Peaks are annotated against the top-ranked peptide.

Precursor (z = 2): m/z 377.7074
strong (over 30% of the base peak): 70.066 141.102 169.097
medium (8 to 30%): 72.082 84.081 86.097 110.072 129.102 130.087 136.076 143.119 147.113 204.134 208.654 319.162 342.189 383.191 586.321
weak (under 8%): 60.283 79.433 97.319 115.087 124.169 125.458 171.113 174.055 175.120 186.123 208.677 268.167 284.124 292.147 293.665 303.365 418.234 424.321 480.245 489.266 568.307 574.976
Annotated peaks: 147.113 = y1; 204.134 = y2; 319.162 = y3; 418.234 = y4; 489.266 = y5; 586.321 = y6; 293.665 = y6^2+; 342.189 = y7^2+; 169.097 = b2; 129.102 = y1-18; 130.087 = y1-17; 186.123 = y2-18; 568.307 = y6-18; 141.102 = a2; 143.119 = internal-AV-28; 171.113 = internal-AV; 268.167 = internal-PAV; 383.191 = internal-PAVD; 480.245 = internal-PPAVD; 70.066 = Imm-P; 72.082 = Imm-V; 84.081 = Imm-K-17
First choice: APPAVDGK (confident, 99%)
Mods: none; Molecular formula: C33H55N9O11; Monoisotopic mass: 753.4021 Da; Precursor error: -2.5 ppm; Protein match: Cell cycle exit and neuronal differentiation 1 (CEND1, A0ABI7W5J5); Position in protein: 26-33; Taxon: Felis catus

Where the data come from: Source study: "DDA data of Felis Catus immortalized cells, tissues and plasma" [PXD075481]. The sample under study is from Felis catus. Conditions of this sample: material: brain tissue; health: healthy. Digest: trypsin. Spectra were acquired by HCD fragmentation; the instrument was Q Exactive HF.